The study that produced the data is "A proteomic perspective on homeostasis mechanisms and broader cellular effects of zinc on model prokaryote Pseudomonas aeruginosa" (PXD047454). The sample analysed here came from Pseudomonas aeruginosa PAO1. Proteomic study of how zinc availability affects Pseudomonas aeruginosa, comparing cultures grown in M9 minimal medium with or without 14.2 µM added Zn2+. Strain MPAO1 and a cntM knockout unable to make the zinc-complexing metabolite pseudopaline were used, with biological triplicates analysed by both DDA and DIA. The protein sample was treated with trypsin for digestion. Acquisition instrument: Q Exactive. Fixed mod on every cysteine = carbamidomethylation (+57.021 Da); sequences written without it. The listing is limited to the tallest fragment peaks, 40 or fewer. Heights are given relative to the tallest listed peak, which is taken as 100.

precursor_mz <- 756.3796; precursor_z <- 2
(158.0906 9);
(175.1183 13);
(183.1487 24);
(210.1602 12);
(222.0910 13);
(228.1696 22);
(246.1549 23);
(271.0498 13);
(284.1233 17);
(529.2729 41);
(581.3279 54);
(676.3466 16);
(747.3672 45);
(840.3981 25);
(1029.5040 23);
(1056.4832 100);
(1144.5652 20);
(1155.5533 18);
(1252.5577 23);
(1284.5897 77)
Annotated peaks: y5 at 581.33, y8 at 840.40, y10 at 1056.48, y11 at 1155.55, y12 at 1284.59, b2 at 228.17, b12 at 1252.56, b2-H2O at 210.16, precursor-H2O(2+) at 747.37
Best candidate: KVEVSESGDSSFIK
ID confidence: fairly high, 90%
Modified residues: none
Molecular formula: C65H106N16O25
Calculated mass: 1510.7515 Da
Precursor error: -4.5 ppm
Cleavages seen: 6 of 13
Protein: DNA-directed RNA polymerase subunit beta' (rpoC, Q9HWC9)
Taxon: Pseudomonas aeruginosa